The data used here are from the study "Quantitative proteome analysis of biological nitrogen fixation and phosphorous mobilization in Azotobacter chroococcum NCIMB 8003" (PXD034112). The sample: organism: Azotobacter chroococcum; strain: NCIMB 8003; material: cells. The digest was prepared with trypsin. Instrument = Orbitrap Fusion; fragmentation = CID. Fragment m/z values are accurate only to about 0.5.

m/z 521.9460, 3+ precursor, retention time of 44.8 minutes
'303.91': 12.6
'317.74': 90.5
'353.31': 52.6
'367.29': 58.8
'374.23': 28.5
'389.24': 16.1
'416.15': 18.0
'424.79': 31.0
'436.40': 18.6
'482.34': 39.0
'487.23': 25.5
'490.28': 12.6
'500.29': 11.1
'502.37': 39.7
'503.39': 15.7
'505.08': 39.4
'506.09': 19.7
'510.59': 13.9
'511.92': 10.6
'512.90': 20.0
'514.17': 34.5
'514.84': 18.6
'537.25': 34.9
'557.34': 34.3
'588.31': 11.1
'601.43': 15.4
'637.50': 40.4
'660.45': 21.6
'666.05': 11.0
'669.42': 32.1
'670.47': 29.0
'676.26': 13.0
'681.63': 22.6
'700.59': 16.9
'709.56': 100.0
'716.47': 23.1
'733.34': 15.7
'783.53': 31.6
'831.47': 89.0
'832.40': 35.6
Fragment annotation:
* 389.24 = y3
* 502.37 = y4
* 601.43 = y5
* 716.47 = y6
* 831.47 = y7
* 514.17 = y9^2
* 537.25 = b6
* 317.74 = b7^2
* 733.34 = b8
* 367.29 = b8^2
* 424.79 = b9^2
* 482.34 = b10^2
* 588.31 = b12^2
* 709.56 = b14^2
* 700.59 = b14-18^2
* 503.39 = y4 13C
* 832.40 = y7 13C
Putative IDs:
  AGHGDVPVDDVIIEK, 0.99
Calculated mass: 1562.7940 Da; Error: +14.1 ppm; Share of listed intensity explained: 55%; Backbone bonds with an ion: 8 of 14; Order not shown by the fragments: A1-V6, I13-E14